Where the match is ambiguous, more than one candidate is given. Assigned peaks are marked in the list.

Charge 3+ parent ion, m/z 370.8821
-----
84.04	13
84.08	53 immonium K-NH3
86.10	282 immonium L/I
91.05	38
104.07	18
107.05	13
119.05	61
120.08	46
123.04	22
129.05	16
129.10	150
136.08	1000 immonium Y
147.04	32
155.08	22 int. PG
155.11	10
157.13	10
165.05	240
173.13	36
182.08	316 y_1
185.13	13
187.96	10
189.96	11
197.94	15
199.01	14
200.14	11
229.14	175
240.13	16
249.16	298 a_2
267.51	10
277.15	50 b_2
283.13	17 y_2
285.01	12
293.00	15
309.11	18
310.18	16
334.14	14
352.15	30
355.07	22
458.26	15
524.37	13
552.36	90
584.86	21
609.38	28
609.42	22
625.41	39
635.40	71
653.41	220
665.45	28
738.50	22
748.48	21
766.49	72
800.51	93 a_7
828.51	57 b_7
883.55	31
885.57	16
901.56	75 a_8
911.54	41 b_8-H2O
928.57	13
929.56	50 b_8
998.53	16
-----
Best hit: YLKRPGLTY - strong
Formula: C53H83N13O13; Precursor error: +1.0 ppm; Intensity explained: 56%; Backbone bonds with an ion: 3 of 8; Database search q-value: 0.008; Species: Homo sapiens

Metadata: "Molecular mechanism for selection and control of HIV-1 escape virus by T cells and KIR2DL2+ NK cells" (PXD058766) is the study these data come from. The study covers Homo sapiens and Human immunodeficiency virus 1. Recorded for this sample: strain: CD4.221-C*12:02; material: B lymphoblastoid cells; treatment: HIV-1 NL4-3 PolV472A infection; genotype: virus Pol V472A mutant; time: 3 days post infection; extract: HLA class I peptides (W6/32 immunoprecipitation); fraction: odd fraction pool. Sample preparation did not include digestion with a protease. For these measurements the instrument was Q Exactive HF.